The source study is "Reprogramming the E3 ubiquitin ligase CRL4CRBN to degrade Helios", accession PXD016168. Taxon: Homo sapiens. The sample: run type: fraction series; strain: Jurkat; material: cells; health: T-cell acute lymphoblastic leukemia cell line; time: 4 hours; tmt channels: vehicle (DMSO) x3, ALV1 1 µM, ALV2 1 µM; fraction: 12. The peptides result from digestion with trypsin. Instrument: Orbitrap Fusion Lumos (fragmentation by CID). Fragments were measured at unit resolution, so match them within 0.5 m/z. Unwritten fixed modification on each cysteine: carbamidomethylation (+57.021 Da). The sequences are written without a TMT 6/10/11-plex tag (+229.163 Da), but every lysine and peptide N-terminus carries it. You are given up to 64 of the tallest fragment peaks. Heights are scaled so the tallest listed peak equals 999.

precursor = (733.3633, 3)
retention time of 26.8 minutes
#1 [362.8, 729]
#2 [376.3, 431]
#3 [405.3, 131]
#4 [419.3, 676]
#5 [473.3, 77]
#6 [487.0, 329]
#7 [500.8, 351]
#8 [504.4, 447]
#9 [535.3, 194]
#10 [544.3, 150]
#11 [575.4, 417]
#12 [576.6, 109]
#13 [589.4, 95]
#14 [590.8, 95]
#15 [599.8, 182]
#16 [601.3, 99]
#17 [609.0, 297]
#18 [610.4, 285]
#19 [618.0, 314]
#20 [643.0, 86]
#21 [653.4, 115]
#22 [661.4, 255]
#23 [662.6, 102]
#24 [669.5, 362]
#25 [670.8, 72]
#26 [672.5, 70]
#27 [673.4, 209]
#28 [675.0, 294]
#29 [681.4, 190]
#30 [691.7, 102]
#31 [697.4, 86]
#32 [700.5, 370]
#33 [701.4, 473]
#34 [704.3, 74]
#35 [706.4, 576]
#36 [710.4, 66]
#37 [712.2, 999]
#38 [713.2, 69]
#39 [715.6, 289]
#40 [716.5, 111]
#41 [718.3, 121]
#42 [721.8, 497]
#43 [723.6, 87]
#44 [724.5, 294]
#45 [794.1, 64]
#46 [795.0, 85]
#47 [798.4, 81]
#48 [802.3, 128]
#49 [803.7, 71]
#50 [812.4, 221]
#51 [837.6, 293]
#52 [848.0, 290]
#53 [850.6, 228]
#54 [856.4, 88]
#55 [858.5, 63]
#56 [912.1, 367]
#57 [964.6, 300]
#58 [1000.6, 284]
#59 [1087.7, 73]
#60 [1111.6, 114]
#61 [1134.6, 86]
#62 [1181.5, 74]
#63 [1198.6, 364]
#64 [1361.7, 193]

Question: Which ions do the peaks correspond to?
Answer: 376.3 -> y1 +K | 504.4 -> y2 +Q | 575.4 -> y3 +A | 850.6 -> y5 +DC | 964.6 -> y6 +N | 1111.6 -> y7 +M[+15.9949] | 1198.6 -> y8 +S | 599.8 -> y8 2+ | 1361.7 -> y9 +Y | 681.4 -> y9 2+ | 795.0 -> y11 2+ +NL | 473.3 -> b3 +AAT | 610.4 -> b4 +H | 724.5 -> b5 +N | 362.8 -> b5 2+ | 837.6 -> b6 +L | 419.3 -> b6 2+ | 1000.6 -> b7 +Y | 500.8 -> b7 2+ | 1087.7 -> b8 +S | 544.3 -> b8 2+ | 618.0 -> b9 2+ +M[+15.9949] | 675.0 -> b10 2+ +N | 812.4 -> b12 2+ +DC | 848.0 -> b13 2+ +A | 912.1 -> b14 2+ +Q | 1181.5 -> y8-NH3 | 590.8 -> y8-H2O 2+ | 672.5 -> y9-H2O 2+ | 535.3 -> b8-H2O 2+ | 609.0 -> b9-H2O 2+ | 723.6 -> b11-H2O 2+ | 576.6 -> y3 iso1

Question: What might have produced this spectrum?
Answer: AATHNLYSM[+15.9949]NDCAQK (very strong)